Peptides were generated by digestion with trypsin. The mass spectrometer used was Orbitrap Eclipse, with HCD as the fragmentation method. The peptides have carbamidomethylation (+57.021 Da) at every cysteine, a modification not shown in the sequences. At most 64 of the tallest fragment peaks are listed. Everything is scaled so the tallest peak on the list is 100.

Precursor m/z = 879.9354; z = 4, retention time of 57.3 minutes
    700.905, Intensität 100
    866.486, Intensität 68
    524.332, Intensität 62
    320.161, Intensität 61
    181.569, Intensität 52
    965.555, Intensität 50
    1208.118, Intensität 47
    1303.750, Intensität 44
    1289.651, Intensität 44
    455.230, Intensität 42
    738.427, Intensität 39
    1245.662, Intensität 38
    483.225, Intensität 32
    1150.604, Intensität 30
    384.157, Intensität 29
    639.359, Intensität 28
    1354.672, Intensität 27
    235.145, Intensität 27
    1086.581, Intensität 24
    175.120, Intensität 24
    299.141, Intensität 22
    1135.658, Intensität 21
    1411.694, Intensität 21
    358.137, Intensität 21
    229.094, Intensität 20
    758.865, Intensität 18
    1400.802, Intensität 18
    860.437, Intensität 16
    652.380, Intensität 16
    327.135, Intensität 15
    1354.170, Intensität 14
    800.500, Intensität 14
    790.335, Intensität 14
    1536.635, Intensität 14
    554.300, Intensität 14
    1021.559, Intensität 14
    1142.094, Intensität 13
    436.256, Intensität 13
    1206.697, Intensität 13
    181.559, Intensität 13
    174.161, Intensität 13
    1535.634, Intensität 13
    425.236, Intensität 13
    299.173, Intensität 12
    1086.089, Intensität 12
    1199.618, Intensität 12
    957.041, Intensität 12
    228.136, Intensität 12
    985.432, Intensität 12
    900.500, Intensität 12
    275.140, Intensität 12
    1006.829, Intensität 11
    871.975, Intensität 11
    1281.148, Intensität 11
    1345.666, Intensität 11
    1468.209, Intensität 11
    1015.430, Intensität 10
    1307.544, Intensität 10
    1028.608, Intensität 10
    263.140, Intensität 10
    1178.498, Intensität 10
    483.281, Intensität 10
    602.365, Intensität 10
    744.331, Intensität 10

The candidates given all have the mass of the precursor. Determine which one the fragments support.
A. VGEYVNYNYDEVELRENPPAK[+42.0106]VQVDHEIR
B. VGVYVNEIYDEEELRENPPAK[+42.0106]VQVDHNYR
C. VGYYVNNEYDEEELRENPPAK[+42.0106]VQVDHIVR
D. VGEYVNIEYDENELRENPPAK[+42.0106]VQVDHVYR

The answer is C, VGYYVNNEYDEEELRENPPAK[+42.0106]VQVDHIVR. b and y ions matched: 6 for A, 1 for B, 24 for C and 1 for D.

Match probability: 0.99
Peaks accounted for:
  700.905 y12^2
  866.486 y7
  524.332 y4
  320.161 b3
  965.555 y8
  1208.118 y20^2
  1303.750 y11
  1289.651 y21^2
  455.230 a4
  738.427 y6
  483.225 b4
  1150.604 y19^2
  384.157 int(GYY)
  639.359 y5
  1354.672 y22^2 iso1
  235.145 int(YV-CO)
  1086.581 y18^2 iso1
  175.120 y1
  299.141 int(YY-CO)
  1135.658 y9
  358.137 int(NNE)
  229.094 int(NN)
  1400.802 y12
  652.380 y11^2
  327.135 int(YY)
  1354.170 y22^2
  1021.559 y17^2
  1142.094 y19-NH3^2
  436.256 int(PPAK[+42.0106])
  1206.697 y10
  425.236 y7-NH3^2
  1086.089 y18^2
  957.041 y16^2
  228.136 int(VQ)
  900.500 y15^2
  1281.148 y21-NH3^2
  1345.666 y22-NH3^2
  1468.209 y24^2
  263.140 int(YV)
  483.281 y8^2